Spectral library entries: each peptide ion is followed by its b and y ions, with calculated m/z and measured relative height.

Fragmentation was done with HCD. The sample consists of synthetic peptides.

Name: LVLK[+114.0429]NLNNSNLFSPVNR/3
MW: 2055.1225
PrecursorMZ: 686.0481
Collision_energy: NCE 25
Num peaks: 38
175.12 3 y1
213.16 33 b2
243.15 9 y4^2
286.66 5 y5^2
289.16 4 y2
326.24 8 b3
360.20 3 y6^2
388.23 2 y3
416.74 1 y7^2
485.28 44 y4
512.30 2 b8^2
555.82 4 b9^2
568.38 5 b4
572.32 80 y5
574.30 1 y10^2
612.84 10 b10^2
631.32 2 y11^2
669.38 18 b11^2
682.42 2 b5
719.38 100 y6
742.91 3 b12^2
744.88 1 y13^2
786.43 2 b13^2
795.51 6 b6
832.47 21 y7
865.95 10 y14^2
909.55 5 b7
922.49 33 y15^2
946.51 16 y8
972.03 2 y16^2
1023.59 3 b8
1033.54 6 y9
1110.63 3 b9
1147.59 2 y10
1224.67 4 b10
1261.63 2 y11
1337.75 3 b11
1488.76 1 y13

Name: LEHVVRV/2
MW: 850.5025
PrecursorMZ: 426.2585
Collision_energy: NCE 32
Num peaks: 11
243.13 8 b2
274.19 18 y2
305.20 100 y5^2
367.72 2 b6^2
369.72 8 y6^2
373.26 59 y3
380.19 14 b3
472.32 78 y4
479.26 2 b4
609.38 61 y5
738.43 18 y6

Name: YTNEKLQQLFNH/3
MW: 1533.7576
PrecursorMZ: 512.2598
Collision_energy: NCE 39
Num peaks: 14
156.08 100 y1
265.12 9 b2
270.12 43 y2
379.16 1 b3
417.19 21 y3
450.24 2 y7^2
503.25 1 b8^2
508.20 2 b4
514.29 3 y8^2
530.27 10 y4
658.33 3 y5
786.39 2 y6
899.47 6 y7
1027.57 2 y8

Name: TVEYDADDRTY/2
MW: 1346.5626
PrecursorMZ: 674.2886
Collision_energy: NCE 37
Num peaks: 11
182.08 4 y1
201.12 100 b2
283.13 8 y2
330.17 19 b3
439.23 48 y3
554.26 83 y4
669.28 22 y5
740.32 68 y6
855.35 51 y7
1018.41 40 y8
1147.45 56 y9

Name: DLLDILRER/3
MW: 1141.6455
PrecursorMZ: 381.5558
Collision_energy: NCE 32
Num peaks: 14
175.12 16 y1
229.12 16 b2
230.63 2 y3^2
287.18 6 y4^2
304.16 5 y2
342.20 3 b3
343.72 83 y5^2
401.23 44 y6^2
457.77 100 y7^2
460.26 2 y3
514.32 4 y8^2
573.35 3 y4
686.43 2 y5
801.46 2 y6

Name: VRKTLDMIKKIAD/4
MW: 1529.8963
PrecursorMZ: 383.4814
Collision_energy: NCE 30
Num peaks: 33
134.04 100 y1
192.64 5 b3^2
205.08 26 y2
243.16 21 b4^2
256.18 18 b2
287.68 5 y5^2
299.71 7 b5^2
318.17 7 y3
344.22 11 y6^2
357.22 83 b6^2
383.22 33 y10^3
384.27 68 b3
405.25 16 b10^3
409.74 39 y7^2
422.74 28 b7^2
442.95 16 b11^3
446.26 52 y4
466.63 23 b12^3
467.26 43 y8^2
477.95 23 y12^3
485.32 12 b4
523.80 46 y9^2
543.33 10 b9^2
574.36 70 y5
598.40 13 b5
607.38 10 b10^2
687.44 12 y6
713.43 36 b6
818.48 8 y7
844.47 20 b7
933.51 6 y8
957.55 13 b8
1085.65 4 b9

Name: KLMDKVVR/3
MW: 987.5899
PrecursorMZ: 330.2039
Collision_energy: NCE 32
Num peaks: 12
175.12 71 y1
242.19 6 b2
251.18 8 y4^2
274.19 100 y2
308.69 5 y5^2
373.26 92 y3
374.21 10 y6^2
430.75 4 y7^2
488.25 5 b4
501.35 46 y4
616.38 59 y5
747.42 20 y6

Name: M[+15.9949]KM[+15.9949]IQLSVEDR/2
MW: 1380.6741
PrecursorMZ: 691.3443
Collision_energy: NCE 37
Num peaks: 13
175.12 85 y1
276.14 49 b2
290.15 39 y2
419.19 15 y3
423.17 16 b3
518.26 15 y4
536.26 4 b4
605.29 63 y5
617.83 8 y10^2
718.37 68 y6
846.43 84 y7
959.52 100 y8
1106.55 19 y9

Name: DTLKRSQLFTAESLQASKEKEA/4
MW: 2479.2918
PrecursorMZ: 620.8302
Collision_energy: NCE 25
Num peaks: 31
217.08 18 b2
219.10 6 y2
346.18 12 y6^2
381.70 12 y7^2
445.73 24 y8^2
471.77 12 b8^2
493.26 12 b13^3
502.27 12 y9^2
545.31 12 b9^2
545.79 24 y10^2
595.83 12 b10^2
597.32 18 b16^3
604.33 12 y5
610.31 29 y11^2
631.35 12 b11^2
645.83 12 y12^2
675.02 12 y18^3
691.36 35 y6
695.87 47 b12^2
696.35 65 y13^2
712.04 12 b19^3
717.72 18 y19^3
739.39 100 b13^2
754.74 35 b20^3
755.41 47 y20^3
762.40 53 y7
769.89 12 y14^2
795.93 35 b14^2
859.96 18 b15^2
890.46 24 y8
895.48 12 b16^2

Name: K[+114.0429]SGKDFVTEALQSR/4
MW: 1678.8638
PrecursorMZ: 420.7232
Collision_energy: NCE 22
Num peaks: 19
175.12 5 y1
195.61 7 y3^2
252.15 12 y4^2
262.15 28 y2
287.67 6 y5^2
330.18 3 b2
389.20 9 b6^2
390.21 100 y3
438.73 15 b7^2
489.26 15 b8^2
503.29 39 y4
553.78 46 b9^2
574.33 35 y5
589.30 64 b10^2
645.84 7 b11^2
703.37 14 y6
777.39 6 b6
804.42 7 y7
876.46 10 b7

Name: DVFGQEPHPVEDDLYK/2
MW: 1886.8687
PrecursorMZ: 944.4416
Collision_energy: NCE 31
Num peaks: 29
147.11 36 y1
215.10 39 b2
310.18 45 y2
362.17 18 b3
419.19 12 b4
423.26 17 y3
538.29 15 y4
547.25 8 b5
558.27 5 y9^2
606.80 9 y10^2
653.31 12 y5
676.29 18 b6
763.86 18 y13^2
782.36 16 y6
837.39 24 y14^2
881.43 7 y7
910.41 26 b8
978.48 100 y8
1106.53 6 b10
1115.54 14 y9
1212.59 93 y10
1235.57 4 b11
1341.63 13 y11
1350.60 5 b12
1465.62 20 b13
1526.71 14 y13
1578.71 10 b14
1673.78 4 y14
1741.77 6 b15